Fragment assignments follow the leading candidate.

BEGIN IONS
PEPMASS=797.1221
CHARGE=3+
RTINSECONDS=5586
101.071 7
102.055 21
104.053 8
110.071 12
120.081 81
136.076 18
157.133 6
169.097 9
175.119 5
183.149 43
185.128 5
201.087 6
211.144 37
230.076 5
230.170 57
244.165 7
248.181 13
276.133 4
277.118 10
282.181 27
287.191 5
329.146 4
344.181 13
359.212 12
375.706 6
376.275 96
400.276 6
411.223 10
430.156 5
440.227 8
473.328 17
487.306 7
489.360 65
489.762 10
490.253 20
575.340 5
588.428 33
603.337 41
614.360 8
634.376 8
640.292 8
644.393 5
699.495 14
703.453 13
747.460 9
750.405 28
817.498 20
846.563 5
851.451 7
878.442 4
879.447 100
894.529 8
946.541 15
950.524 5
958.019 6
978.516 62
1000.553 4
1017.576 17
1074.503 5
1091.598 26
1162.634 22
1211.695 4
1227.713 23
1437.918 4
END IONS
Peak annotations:
y1 +K[TMT6plex]	376.275
y2 +I	489.360
y3 +V	588.428
y4 +D	703.453
y5 +N	817.498
y6 +E	946.541
y7 +A	1017.576
y9 +PL	1227.713
y9^2	614.360
b1 +[TMT6plex]-E	359.212
b2 +M	490.253
b3 +I	603.337
b4 +F	750.405
b5 +E	879.447
b6 +V	978.516
b7 +L	1091.598
b8 +A	1162.634
y7-NH3	1000.553
a3	575.340
a5	851.451
a6	950.524
LA-CO internal	157.133
AP internal	169.097
PL-CO internal	183.149
LA internal	185.128
AE internal	201.087
PL internal	211.144
ND internal	230.076
FE internal	277.118
LAP internal	282.181
NDV internal	329.146
PLAE internal	411.223
AEND internal	430.156
PLAEND internal	640.292
immonium E	102.055
immonium M	104.053
immonium F	120.081
tag ion	230.170
Candidate peptides:
1. [TMT6plex]-EMIFEVLAPLAENDVIK[TMT6plex] [99%]
Elemental formula: C104[13C]8H183N21[15N]2O31S
Calculated monoisotopic mass: 2388.3380 Da
Precursor mass error: +2.7 ppm
Share of listed intensity explained: 82%
Cleavages seen: 15 of 16
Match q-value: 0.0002
Order taken from the database: P9-L10

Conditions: Organism of origin: Oreochromis niloticus niloticus. Sample conditions: fraction: 10. The peptides come from proteins digested with trypsin. Acquired on Q Exactive with HCD.